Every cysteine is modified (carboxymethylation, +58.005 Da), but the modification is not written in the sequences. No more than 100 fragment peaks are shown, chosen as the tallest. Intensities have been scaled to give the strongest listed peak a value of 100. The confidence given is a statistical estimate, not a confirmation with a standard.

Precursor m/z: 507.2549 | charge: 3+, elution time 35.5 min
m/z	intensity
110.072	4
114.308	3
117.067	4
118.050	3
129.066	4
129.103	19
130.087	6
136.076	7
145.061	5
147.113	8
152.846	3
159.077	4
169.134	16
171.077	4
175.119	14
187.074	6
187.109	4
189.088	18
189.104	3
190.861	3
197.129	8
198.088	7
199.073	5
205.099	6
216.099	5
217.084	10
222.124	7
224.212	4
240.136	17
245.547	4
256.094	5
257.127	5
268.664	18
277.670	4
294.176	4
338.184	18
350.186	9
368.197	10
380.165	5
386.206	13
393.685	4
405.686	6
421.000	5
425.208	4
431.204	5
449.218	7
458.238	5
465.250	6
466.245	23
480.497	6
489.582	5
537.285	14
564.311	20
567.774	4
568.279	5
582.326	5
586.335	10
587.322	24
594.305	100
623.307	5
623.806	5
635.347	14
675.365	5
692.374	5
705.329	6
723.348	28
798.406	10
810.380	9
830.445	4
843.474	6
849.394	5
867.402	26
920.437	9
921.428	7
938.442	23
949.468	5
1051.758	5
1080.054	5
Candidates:
#1 EKQPVAGSEGAQYR (confident, 99%)
Chemical formula: C64H102N20O23
Error: +0.1 ppm
Share of listed intensity explained: 64%
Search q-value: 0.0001
Measured neutral mass: 1518.743 Da
Residues the ladder does not order: E1-Q3, P4-V5
Matched peaks: {"117.067": "internal GS-CO", "129.066": "internal AG", "136.076": "immonium Y", "145.061": "internal GS", "159.077": "internal EG-CO", "169.134": "internal PV-CO", "175.119": "y(1)", "187.074": "internal EG", "189.088": "internal SE-CO", "197.129": "internal PV", "198.088": "internal AGS-H2O", "199.073": "internal SE-H2O", "216.099": "internal AGS", "217.084": "internal SE", "240.136": "b(2)-H2O", "257.127": "internal GAQ", "338.184": "y(2)", "368.197": "b(3)-H2O", "386.206": "b(3)", "449.218": "y(3)-NH3", "465.250": "b(4)-H2O", "466.245": "y(3)", "537.285": "y(4)", "564.311": "b(5)-H2O", "582.326": "b(5)", "594.305": "y(5)", "623.307": "y(12)-NH3 2+", "623.806": "y(12)-NH3 2+ M+1", "692.374": "b(7)-H2O", "705.329": "y(6)-H2O", "723.348": "y(6)", "810.380": "y(7)", "849.394": "y(8)-H2O", "867.402": "y(8)", "920.437": "y(9)-H2O", "938.442": "y(9)"}

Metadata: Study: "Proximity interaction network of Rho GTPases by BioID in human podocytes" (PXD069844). The sample originates from Homo sapiens. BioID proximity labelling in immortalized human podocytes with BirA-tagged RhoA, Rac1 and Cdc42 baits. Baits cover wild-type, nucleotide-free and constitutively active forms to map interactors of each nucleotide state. Experimental condition: material: immortalized podocytes, streptavidin pulldown; treatment: BioID bait Rac1; genotype: wild type. The sample was digested using trypsin. Spectra from Orbitrap Fusion.